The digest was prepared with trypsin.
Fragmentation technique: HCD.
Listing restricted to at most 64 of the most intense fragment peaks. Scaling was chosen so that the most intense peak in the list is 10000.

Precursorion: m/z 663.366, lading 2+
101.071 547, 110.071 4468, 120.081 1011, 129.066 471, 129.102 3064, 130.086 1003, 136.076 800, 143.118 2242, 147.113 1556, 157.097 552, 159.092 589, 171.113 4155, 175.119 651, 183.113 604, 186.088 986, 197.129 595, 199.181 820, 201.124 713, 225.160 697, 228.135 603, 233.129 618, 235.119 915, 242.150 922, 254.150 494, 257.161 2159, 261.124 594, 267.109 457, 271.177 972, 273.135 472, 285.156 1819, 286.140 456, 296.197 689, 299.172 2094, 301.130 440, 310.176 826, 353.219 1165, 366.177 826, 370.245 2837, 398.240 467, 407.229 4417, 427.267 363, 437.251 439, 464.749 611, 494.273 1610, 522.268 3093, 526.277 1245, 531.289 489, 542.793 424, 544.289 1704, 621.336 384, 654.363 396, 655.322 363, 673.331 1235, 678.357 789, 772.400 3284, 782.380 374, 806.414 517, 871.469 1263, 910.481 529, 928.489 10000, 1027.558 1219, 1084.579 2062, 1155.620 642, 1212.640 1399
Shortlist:
#1 LGAGVGVVEHPYK: high
Intensity explained: 77%
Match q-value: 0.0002
Neutral mass: 1324.717 Da
Peptide ends: one end was not made by the enzyme
Residues the ladder does not order: none
Peak assignments:
928.489: y8
110.071: imm. H
407.229: y3
171.113: b2
772.400: y6
129.102: y1-H2O
370.245: a5
143.118: a2
299.172: b4
1084.579: y10
285.156: int(GAGV)
544.289: y4
147.113: y1
1212.640: y12
871.469: y7
526.277: y4-H2O
673.331: y5
1027.558: y9
130.086: y1-NH3
186.088: int(GAG)
271.177: a4
242.150: b3
235.119: int(HP)
310.176: y2
366.177: int(VEH)
136.076: imm. Y
1155.620: y11
233.129: int(PY-CO)
464.749: y8^2
228.135: int(AGV)
261.124: int(PY)
157.097: int(GV)
101.071: int(GA-CO)
910.481: y8-H2O
129.066: int(GA)
398.240: b5
267.109: int(EH)
437.251: b6-H2O
542.793: y10^2
654.363: parent-H2O^2
655.322: y5-H2O